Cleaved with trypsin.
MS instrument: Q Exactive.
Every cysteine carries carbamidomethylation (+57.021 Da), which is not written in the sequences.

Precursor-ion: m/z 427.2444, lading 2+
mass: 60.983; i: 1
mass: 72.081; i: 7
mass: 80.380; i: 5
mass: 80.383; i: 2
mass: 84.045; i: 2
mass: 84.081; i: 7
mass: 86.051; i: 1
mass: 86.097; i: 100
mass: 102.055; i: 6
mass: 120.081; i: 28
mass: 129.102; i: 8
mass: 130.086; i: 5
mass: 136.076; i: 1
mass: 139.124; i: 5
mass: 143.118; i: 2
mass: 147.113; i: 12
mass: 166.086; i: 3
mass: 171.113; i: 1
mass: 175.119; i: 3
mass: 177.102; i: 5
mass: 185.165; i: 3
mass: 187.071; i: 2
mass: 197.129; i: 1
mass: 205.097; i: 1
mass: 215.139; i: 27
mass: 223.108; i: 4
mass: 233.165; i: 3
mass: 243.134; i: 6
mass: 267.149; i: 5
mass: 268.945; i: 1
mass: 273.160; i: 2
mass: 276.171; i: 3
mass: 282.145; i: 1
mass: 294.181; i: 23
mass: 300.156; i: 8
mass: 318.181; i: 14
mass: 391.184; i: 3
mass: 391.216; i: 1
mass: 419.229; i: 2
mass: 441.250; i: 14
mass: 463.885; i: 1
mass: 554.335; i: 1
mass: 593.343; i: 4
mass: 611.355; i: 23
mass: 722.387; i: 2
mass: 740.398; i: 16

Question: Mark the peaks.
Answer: y1 = 147.11, y2 = 294.18, y3 = 441.25, y4 = 554.34, y5 = 611.36, y6 = 740.40, b2 = 243.13, b3 = 300.16, y1-H2O = 129.10, y1-NH3 = 130.09, y2-H2O = 276.17, y6-H2O = 722.39, b3-H2O = 282.15, a2 = 215.14, internal GL-CO = 143.12, internal GL = 171.11, internal EG = 187.07, internal GLF = 318.18, imm(E-H2O) = 84.05, imm(K-NH3) = 84.08, imm(L/I) = 86.10, imm(E) = 102.06, imm(F) = 120.08

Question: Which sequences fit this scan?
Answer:
1. LEGLFFK [high]

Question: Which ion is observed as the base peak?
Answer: It is imm(L/I) at m/z 86.097: the immonium ion of leucine or isoleucine.

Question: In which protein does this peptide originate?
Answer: LPS-assembly protein LptD (FUT82_16945, A0AAE6IWV9, Treponema phagedenis), residues 325 to 331; the same sequence is also encoded elsewhere (other genes: 2).